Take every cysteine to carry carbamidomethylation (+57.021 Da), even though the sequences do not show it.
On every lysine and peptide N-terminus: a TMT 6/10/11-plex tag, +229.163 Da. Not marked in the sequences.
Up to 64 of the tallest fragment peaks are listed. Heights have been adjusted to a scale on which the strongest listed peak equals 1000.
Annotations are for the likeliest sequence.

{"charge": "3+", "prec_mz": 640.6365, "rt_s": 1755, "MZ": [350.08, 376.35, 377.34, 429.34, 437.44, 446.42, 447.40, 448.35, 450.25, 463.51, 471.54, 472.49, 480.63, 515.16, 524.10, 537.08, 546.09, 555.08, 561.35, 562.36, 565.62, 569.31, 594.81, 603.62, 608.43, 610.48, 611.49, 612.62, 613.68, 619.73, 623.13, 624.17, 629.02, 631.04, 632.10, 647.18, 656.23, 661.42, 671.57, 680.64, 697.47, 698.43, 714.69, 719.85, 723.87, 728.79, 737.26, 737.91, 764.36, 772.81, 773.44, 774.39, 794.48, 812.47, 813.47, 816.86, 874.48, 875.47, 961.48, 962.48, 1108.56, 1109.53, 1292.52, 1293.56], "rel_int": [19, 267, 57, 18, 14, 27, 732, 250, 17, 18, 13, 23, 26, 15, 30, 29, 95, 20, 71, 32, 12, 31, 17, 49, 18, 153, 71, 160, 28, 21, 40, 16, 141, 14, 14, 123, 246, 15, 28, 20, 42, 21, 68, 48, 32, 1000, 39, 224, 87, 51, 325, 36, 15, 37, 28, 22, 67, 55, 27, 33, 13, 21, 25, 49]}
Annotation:
* 376.35 = y1 +K
* 447.40 = y2 +A
* 610.48 = y3 +Y
* 697.47 = y4 +S
* 812.47 = y5 +D
* 446.42 = b2 +SE
* 561.35 = b3 +D
* 773.44 = b5 +PD
* 874.48 = b6 +T
* 961.48 = b7 +S
* 1108.56 = b8 +M[+15.9949]
* 612.62 = b9(2+) +D
* 656.23 = b10(2+) +S
* 772.81 = b12(2+) +YA
* 546.09 = b8-H2O(2+)
* 728.79 = b11-H2O(2+) or y11-H2O(2+)
* 377.34 = y1 iso1
* 448.35 = y2 iso1
* 562.36 = b3 iso1
* 611.49 = y3 iso1
* 698.43 = y4 iso1
* 774.39 = b5 iso1
Shortlist:
  SEDPDTSM[+15.9949]DSYAK	very high
Modified residues: oxidation on M8
Molecular formula: C74[13C]8H128N16[15N]2O32S
Explained intensity: 71%
Bonds covered: 10 of 12
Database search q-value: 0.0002
Neutral mass: 1918.888 Da
Order taken from the database: S1-E2, P4-D5

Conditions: organism=Homo sapiens. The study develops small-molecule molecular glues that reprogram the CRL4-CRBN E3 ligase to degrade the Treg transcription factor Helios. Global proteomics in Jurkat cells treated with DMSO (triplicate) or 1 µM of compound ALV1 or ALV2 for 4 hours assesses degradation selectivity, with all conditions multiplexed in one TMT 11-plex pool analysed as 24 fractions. Sample details: run type: fraction series; strain: Jurkat; material: cells; health: T-cell acute lymphoblastic leukemia cell line; time: 4 hours; tmt channels: vehicle (DMSO) x3, ALV1 1 µM, ALV2 1 µM; fraction: 23. The digesting enzyme was trypsin. Spectra were recorded on Orbitrap Fusion Lumos using CID fragmentation. MS2 resolution: low (0.5 m/z tolerance).